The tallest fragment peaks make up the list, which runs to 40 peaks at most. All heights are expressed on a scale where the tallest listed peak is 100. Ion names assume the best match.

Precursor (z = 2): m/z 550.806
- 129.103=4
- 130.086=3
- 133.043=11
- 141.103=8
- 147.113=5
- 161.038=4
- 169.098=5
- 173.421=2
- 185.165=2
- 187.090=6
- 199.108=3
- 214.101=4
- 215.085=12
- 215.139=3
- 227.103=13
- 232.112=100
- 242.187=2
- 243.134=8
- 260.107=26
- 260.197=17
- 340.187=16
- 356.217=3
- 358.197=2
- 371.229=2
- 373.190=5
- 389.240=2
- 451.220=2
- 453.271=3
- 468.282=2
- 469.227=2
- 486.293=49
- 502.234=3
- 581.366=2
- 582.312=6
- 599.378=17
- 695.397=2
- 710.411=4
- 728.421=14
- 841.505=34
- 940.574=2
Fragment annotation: {"y_1 +K": 147.113, "y_2 +L": 260.197, "y_3 +E": 389.240, "y_4 +P": 486.293, "y_5 +L": 599.378, "y_6 +E": 728.421, "y_7 +I": 841.505, "y_8 +V": 940.574, "b_2 +C(cam)V": 260.107, "b_3 +I": 373.190, "b_4 +E": 502.234, "y_1-H2O": 129.103, "y_1-NH3": 130.086, "y_2-H2O": 242.187, "y_3-H2O": 371.229, "y_4-H2O": 468.282, "y_5-H2O": 581.366, "y_6-H2O": 710.411, "a_1": 133.043, "a_2": 232.112, "int PE-CO": 199.108, "int IE-CO": 215.139, "int PE": 227.103, "int IE": 243.134, "int ELP": 340.187, "int IEL": 356.217, "int IELP": 453.271, "int ELPE": 469.227}
What it could be:
- C(cam)VIELPELK (prob. 99%)
Modifications: carbamidomethylation on C1 | Elemental formula: C49H85N11O15S | Calculated monoisotopic mass: 1099.5947 Da | Backbone bonds with an ion: 8 of 8 | Order not fixed by the main ion series: none

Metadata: Sample origin: Arabidopsis thaliana. Recorded for this sample: strain: T87 cell line; material: cultured cells; genotype: stably expressing 3xFLAG-10xHis-NRPE1 and GFP; extract: anti-FLAG affinity purified Pol V complex; medium: JPL3 medium. The digestion used trypsin. The fragmentation method was HCD, and the measurements were made on Q Exactive.